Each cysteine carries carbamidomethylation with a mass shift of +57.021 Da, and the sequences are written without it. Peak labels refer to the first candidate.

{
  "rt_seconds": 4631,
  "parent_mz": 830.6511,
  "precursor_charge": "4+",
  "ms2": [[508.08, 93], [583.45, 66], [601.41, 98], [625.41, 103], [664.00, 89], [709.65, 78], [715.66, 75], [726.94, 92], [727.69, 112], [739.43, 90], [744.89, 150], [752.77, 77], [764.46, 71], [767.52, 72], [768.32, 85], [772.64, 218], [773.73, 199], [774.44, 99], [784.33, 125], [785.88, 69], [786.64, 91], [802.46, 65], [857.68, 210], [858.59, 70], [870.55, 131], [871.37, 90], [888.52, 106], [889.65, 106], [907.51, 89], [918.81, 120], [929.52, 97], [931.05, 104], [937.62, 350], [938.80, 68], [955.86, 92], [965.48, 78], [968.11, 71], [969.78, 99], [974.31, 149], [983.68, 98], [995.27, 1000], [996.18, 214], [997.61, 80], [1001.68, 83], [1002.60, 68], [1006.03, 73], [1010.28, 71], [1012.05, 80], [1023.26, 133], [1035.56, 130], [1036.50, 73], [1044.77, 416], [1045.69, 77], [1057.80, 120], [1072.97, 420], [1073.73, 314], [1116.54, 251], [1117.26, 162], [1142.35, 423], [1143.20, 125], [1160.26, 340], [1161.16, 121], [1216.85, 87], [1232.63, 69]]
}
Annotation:
601.41 b6
744.89 y21³⁺
857.68 y16²⁺
888.52 b9
931.05 y27³⁺
937.62 y17²⁺
995.27 y18²⁺
1001.68 b10
1035.56 y30³⁺ or y19-H2O²⁺
1044.77 y19²⁺
1072.97 y20²⁺
1116.54 y21²⁺
1160.26 y22²⁺
1216.85 y23²⁺
1232.63 b13
Likeliest peptide: TDALEASSLLSSGVDCGLEEASLHSSFNLGPR 0.90
Chemical formula: C139H223N39O53S | Theoretical neutral mass: 3318.5674 Da | Mass error: +2.4 ppm | Share of listed intensity explained: 41% | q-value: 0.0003 | Protein: Syntaphilin (Snph, Q80U23) | Position in protein: 255-286 | Taxon: Mus musculus | Observed mass: 3318.575 Da

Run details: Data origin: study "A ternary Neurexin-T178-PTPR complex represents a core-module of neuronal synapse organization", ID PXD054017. The study covers Mus musculus and Rattus norvegicus. Brain or neuron membrane fractions solubilized in CL-91, affinity-purified, run briefly on SDS-PAGE, lanes cut in two sections, in-gel trypsin digest; nanoLC C18, acetic acid/acetonitrile gradient, Orbitrap Elite (CID top10) or Q Exactive HF-X (HCD top25), positive mode. Proteolysis was carried out with trypsin. The fragments were produced by CID. The fragment scans are low resolution (about ±0.5 m/z).